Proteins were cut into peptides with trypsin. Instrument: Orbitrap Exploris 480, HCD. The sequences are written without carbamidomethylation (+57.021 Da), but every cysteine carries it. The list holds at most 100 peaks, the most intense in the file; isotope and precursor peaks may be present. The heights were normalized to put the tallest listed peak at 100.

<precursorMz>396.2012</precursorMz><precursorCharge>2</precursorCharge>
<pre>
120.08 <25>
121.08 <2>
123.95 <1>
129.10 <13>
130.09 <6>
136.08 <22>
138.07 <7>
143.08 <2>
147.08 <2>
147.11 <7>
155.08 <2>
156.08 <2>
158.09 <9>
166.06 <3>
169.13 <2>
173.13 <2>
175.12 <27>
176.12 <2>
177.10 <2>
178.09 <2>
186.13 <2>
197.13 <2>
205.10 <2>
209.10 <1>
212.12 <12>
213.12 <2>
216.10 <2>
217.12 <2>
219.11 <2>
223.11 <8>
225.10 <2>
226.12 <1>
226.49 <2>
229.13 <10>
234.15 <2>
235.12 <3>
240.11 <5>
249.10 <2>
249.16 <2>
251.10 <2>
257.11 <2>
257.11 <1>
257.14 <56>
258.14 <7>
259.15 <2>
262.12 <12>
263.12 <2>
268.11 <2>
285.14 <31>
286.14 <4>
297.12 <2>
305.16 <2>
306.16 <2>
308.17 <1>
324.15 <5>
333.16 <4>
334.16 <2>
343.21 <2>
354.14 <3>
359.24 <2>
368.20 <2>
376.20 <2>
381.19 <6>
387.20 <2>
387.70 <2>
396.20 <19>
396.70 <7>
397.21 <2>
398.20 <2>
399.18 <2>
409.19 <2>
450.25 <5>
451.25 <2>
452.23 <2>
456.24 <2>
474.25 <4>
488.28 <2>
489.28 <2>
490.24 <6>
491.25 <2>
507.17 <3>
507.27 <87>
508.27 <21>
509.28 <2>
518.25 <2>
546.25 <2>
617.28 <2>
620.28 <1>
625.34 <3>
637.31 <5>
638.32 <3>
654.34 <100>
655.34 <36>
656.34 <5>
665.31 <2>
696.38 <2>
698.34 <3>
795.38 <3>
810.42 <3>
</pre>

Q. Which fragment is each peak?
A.
ion	m/z
y1	175.12
y4	450.25
y5	507.27
y6	654.34
b2	285.14
b4	399.18
b5	546.25
b6	617.28
y1-NH3	158.09
y2-NH3	229.13
y3-NH3	376.20
y5-NH3	490.24
y6-NH3	637.31
b3-H2O	324.15
a2	257.14
prec-H2O(2+)	387.20
prec(2+)	396.20
int FG-CO	177.10
int FG	205.10
int FA	219.11
int FGG	262.12
int GGFA	333.16
int FGGF	409.19
F immonium	120.08
F immonium 13C	121.08
y1 13C	176.12
a2 13C	258.14
a2 13C2	259.15
int FGG 13C	263.12
b2 13C	286.14
int GGFA 13C	334.16
prec(2+) 13C	396.70
y4 13C	451.25
y5-NH3 13C	491.25
y5 13C	508.27
y5 13C2	509.28
y6-NH3 13C	638.32
y6 13C	655.34
y6 13C2	656.34

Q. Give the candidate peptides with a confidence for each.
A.
1. HFGGFAR: 0.99

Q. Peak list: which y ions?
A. y1, y4, y5 and y6.

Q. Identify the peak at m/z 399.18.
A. m/z 399.18 represents b4, namely the first 4 residues (HFGG), charge 1+.